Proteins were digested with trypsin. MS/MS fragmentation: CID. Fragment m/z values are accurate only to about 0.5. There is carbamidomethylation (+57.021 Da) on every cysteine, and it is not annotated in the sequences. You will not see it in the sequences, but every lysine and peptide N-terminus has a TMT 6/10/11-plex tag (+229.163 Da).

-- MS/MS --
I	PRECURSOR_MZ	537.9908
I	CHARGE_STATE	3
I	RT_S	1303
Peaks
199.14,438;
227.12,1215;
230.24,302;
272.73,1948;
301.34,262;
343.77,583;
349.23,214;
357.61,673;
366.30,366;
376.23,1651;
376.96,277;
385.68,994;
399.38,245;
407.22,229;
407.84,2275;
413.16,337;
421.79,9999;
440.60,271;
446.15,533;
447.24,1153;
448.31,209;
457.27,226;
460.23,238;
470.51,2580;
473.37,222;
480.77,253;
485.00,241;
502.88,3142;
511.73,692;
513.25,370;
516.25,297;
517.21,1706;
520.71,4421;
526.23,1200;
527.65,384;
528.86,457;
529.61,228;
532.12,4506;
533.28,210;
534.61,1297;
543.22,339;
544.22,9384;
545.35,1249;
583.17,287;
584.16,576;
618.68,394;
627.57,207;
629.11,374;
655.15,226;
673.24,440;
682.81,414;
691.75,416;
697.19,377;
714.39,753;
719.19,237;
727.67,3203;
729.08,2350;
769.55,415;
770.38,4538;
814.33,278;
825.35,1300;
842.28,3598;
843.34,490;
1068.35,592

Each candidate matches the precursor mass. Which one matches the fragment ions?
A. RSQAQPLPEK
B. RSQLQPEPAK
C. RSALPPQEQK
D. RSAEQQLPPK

RSQLQPEPAK, choice B.

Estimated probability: 99%
Matched peaks: [(272.73, "y3^2+"), (357.61, "b4^2+"), (376.23, "y1"), (385.68, "y5^2+"), (421.79, "b5^2+"), (447.24, "y2"), (448.31, "y2 13C"), (470.51, "b6^2+"), (473.37, "b2"), (532.12, "parent-18^3+"), (534.61, "b7^2+"), (544.22, "y3"), (545.35, "y3 13C"), (673.24, "y4"), (714.39, "b4"), (770.38, "y5")]